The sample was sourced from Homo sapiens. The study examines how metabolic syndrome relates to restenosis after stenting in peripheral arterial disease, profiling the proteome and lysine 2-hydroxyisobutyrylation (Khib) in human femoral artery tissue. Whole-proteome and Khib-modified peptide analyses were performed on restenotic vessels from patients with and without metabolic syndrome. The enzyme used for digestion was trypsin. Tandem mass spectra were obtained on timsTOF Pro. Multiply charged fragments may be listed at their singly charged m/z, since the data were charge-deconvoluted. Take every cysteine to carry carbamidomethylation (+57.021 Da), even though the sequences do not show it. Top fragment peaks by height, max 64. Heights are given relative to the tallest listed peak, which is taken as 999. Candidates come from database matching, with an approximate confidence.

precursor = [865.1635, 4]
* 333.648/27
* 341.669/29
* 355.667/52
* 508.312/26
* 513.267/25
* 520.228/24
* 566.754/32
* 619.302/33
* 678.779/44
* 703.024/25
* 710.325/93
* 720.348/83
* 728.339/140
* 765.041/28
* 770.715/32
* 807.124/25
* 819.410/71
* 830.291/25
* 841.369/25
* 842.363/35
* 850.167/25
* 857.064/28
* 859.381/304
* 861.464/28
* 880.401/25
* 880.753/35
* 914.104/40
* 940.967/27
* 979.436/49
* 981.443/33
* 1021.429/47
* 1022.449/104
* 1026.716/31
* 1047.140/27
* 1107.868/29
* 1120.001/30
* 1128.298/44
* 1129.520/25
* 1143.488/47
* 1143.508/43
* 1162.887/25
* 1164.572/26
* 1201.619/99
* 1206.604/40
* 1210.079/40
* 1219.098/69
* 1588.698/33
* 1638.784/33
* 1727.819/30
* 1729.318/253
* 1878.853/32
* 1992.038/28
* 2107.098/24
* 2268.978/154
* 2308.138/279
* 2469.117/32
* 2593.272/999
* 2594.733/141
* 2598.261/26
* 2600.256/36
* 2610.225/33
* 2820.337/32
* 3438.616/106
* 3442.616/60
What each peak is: 355.67 (b7-H2O++) | 520.23 (y4) | 566.75 (b10-H2O++) | 619.30 (y5) | 703.02 (y18+++) | 710.33 (b7-H2O) | 720.35 (y6) | 728.34 (b7) | 819.41 (y7) | 841.37 (b8-H2O) | 859.38 (b8) | 880.40 (b23+++) | 1022.45 (b9) | 1120.00 (b19-H2O++) | 1201.62 (y11) | 1210.08 (y21-NH3++) | 1638.78 (y14) | 1729.32 (p++) | 2308.14 (y20) | 2469.12 (b21)
Proposed sequence: HGMTLTSMYQNSNIQIHHYPN[Deamidated]GIVTVNCAR, probability 0.85
PTMs: deamidation on N21
Theoretical neutral mass: 3456.6125 Da
Share of listed intensity explained: 39%
Bonds covered: 12 of 29
Protein: Transforming growth factor-beta-induced protein ig-h3 (TGFBI, Q15582)
Neutral mass: 3456.625 Da
Order taken from the database: H1-S7, N11-S12, N13-I16, H17-Y19, P20-N21, G22-I23, N27-R30